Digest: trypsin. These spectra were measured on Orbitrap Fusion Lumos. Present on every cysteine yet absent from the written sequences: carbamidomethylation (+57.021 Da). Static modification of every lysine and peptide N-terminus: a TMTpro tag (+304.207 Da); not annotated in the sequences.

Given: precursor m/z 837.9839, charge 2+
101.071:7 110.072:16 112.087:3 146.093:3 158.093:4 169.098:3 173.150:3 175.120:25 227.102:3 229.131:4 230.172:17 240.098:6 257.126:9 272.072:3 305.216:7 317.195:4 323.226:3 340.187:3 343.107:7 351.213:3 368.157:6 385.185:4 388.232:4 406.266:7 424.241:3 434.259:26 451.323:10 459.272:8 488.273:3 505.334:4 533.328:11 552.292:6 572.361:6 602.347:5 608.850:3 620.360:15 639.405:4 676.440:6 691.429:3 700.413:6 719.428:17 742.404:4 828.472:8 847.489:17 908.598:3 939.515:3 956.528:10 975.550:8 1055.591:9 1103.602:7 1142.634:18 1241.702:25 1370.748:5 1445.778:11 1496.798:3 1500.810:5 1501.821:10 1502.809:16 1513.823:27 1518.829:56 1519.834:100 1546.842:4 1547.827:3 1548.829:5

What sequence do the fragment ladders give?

At charge 2+, a precursor m/z of 837.9839 gives a neutral mass of 1673.953 Da.

y ions in order from the C-terminus, measured from water plus a proton (19.018):
y1 175.120: +156.102 = R
y3 317.195: +142.075 = perhaps A + A
y4 388.232: +71.037 = A
y5 459.272: +71.040 = A
y7 700.413: +241.141 = a gap consistent with L/I + Q
y8 828.472: +128.059 = Q
y9 956.528: +128.056 = Q
y10 1055.591: +99.063 = V
y11 1142.634: +87.043 = S
y12 1241.702: +99.068 = V
From the end of the y ladder to the whole peptide (MH+): 433.26 = E with the terminal +304.21

b ladder, starting at 1.007 for a proton, read from the N-terminus:
b1 434.259: +433.252 = E with the terminal +304.21
b2 533.328: +99.069 = V
b3 620.360: +87.032 = S
b4 719.428: +99.068 = V
b5 847.489: +128.061 = Q
b6 975.550: +128.061 = Q
b7 1103.602: +128.052 = Q

The complement of y 459.272 lies 113.09 from b 1103.602: L/I

So far the sequence reads EVSVQQQLAA<142.075>R, with masses in place of the unread parts. Read L as L or I.

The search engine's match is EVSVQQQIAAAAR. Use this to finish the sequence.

Gap 142.075 -> AA (142.074)
Total: 1673.939 Da calculated, 1673.953 Da from the precursor.

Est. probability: 0.99
Annotated peaks: 434.259 [b1], 175.120 [y1], 1241.702 [y12], 1142.634 [y11], 719.428 [b4], 847.489 [b5], 620.360 [b3], 533.328 [b2], 956.528 [y9], 1055.591 [y10], 975.550 [b6], 828.472 [y8], 459.272 [y5], 101.071 [Imm-Q], 1103.602 [b7], 406.266 [a1], 305.216 [whole tag], 700.413 [y7], 602.347 [b3-H2O], 388.232 [y4], 317.195 [y3], 385.185 [internal-QQQ], 229.131 [y2-NH3], 505.334 [a2], 158.093 [y1-NH3], 112.087 [Imm-R-NH3]